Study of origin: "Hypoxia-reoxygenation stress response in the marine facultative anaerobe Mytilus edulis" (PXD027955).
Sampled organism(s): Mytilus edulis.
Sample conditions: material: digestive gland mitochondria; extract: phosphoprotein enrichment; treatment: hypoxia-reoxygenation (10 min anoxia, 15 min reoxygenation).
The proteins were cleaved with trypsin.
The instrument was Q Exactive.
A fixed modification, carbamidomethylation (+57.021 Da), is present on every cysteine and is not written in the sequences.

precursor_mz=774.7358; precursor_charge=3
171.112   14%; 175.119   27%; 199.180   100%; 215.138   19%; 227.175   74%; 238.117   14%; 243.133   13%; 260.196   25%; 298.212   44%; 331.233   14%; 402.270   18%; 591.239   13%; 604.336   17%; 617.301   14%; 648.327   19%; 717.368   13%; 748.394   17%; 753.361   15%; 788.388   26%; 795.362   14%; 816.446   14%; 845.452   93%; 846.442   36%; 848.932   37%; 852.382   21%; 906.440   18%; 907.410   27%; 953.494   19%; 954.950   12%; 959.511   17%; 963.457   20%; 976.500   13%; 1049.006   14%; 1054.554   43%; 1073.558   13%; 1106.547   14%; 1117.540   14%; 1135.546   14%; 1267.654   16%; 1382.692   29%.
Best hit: LIAVNN[Deamidated]SNLDNVTHEDAVAALK
Reliability: high
Close rivals: LIAVNNSN[Deamidated]LDNVTHEDAVAALK, very low
Molecular formula: C99H164N28O36
Monoisotopic mass: 2321.1863 Da
Error: -0.3 ppm
Intensity explained: 52%
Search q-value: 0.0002
From protein: DLG1 (MEDL_20733, A0A8S3RHZ5)
Observed mass: 2321.186 Da
Order not shown by the fragments: S7-N8, N11-V12, E15-V18, L21-K22
Assignments under the best match: 260.196 [y2] | 331.233 [y3] | 402.270 [y4] | 816.446 [y8] | 953.494 [y9] | 1054.554 [y10] | 1267.654 [y12] | 1382.692 [y13] | 748.394 [y14++] | 848.932 [y16++] | 906.440 [y17++] | 963.457 [y18++] | 227.175 [b2] | 298.212 [b3] | 954.950 [y18-NH3++] | 199.180 [a2] | 171.112 [int. AV]